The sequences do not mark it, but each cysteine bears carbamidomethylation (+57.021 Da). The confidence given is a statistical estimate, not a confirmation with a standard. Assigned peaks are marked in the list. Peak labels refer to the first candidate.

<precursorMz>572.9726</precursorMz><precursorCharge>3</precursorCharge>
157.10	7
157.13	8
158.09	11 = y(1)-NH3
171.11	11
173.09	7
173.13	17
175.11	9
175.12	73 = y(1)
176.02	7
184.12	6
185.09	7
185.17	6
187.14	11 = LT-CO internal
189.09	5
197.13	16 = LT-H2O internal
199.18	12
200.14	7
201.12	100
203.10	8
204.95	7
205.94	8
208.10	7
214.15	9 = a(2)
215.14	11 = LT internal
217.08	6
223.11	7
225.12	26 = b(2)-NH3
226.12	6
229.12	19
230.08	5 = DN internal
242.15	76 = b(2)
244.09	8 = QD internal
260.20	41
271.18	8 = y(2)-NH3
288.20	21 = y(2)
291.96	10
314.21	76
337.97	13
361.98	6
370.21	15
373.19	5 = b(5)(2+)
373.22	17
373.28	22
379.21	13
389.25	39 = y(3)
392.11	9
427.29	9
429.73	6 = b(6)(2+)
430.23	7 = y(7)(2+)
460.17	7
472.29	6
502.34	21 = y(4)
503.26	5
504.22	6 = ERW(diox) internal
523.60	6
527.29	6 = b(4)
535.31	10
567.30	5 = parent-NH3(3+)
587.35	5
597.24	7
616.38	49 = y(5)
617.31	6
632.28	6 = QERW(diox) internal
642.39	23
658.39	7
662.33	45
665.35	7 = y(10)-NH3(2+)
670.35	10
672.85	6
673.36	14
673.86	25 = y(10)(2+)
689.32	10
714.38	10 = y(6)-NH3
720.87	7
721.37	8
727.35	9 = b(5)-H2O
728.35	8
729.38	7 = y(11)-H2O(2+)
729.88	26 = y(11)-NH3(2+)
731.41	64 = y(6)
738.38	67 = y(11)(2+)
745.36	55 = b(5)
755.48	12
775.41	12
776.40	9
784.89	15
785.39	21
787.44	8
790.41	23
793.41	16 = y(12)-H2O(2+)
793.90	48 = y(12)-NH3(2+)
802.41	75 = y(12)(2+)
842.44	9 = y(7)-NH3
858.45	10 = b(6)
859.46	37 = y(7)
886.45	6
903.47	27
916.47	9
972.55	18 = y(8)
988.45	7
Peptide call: IQERW(diox)LQDNLTLR (0.90)
PTMs: dioxidation on W5
Theoretical neutral mass: 1715.8955 Da
Intensity explained: 52%
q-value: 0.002
Protein match: DNA repair protein RAD50 (RAD50, Q92878)
Residues: 1013-1025
Order not shown by the fragments: none

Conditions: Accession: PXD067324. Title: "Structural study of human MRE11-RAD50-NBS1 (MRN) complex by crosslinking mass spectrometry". Material from Homo sapiens was analysed. Sample conditions: material: purified recombinant MRN complex with ATM and DNA; strain: Expi293F (expression host); treatment: BS3 crosslinking with 80 bp dsDNA, ATP and ATM; extract: in-gel trypsin digest. Proteolytic enzyme: trypsin. Tandem mass spectra were obtained on Orbitrap Exploris 480. Fragment peaks have been charge-reduced to 1+ wherever their charge could be determined.